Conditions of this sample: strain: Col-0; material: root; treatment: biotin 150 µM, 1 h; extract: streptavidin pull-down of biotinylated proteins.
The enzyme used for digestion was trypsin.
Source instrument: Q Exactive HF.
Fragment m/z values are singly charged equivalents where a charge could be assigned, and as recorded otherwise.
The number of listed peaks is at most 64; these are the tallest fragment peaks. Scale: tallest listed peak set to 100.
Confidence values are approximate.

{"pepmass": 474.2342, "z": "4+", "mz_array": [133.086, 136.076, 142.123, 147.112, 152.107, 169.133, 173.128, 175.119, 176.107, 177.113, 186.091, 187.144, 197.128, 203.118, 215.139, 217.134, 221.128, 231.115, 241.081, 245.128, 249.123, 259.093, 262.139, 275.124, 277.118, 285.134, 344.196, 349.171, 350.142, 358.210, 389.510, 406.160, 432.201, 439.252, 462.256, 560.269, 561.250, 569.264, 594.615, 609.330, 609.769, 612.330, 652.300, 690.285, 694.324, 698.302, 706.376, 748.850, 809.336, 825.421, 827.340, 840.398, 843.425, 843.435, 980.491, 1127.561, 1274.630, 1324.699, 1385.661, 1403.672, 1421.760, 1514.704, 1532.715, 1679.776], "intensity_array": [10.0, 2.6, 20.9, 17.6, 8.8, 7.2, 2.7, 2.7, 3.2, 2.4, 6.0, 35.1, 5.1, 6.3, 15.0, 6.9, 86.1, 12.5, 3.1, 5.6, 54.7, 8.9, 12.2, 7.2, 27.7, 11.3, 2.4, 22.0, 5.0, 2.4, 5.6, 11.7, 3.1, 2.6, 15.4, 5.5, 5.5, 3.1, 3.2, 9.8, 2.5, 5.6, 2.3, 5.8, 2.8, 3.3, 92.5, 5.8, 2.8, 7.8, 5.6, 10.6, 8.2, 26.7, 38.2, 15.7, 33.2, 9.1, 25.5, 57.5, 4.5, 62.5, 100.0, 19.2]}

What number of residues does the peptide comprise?
Number of residues: 15.

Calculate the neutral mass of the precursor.
Result 1892.908 Da; calc: (m/z − 1.00728) × 4.

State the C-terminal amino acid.
It is lysine (K).

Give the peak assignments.
147.112,y1 +K
262.139,y2 +D
349.171,y3 +S
462.256,y4 +L
706.376,y6 +PF
843.435,y7 +H
980.491,y8 +H
1127.561,y9 +F
1274.630,y10 +F
1403.672,y11 +E
1532.715,y12 +E
1679.776,y13 +F
840.398,y13^2
215.139,b2 +LT
825.421,y7-H2O
1385.661,y11-H2O
1514.704,y12-H2O
197.128,b2-H2O
344.196,b3-H2O
187.144,a2
217.134,PF-CO internal
221.128,TF-CO internal
241.081,EE-H2O internal
245.128,PF internal
249.123,TF internal
259.093,EE internal
275.124,HH internal
277.118,FE internal
285.134,FH internal
358.210,PFL internal
406.160,FEE internal
432.201,FFH internal
560.269,PFLSD internal
569.264,FFHH internal

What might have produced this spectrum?
LTFEEFFHHPFLSDK
Confidence: 99%

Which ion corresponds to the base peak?
The m/z 1532.715 peak is y12, meaning the last 12 residues (EEFFHHPFLSDK), charge 1+.

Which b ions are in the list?
b2.

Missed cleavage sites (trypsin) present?
It has none.

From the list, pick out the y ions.
y1, y2, y3, y4, y6, y7, y8, y9, y10, y11, y12 and y13.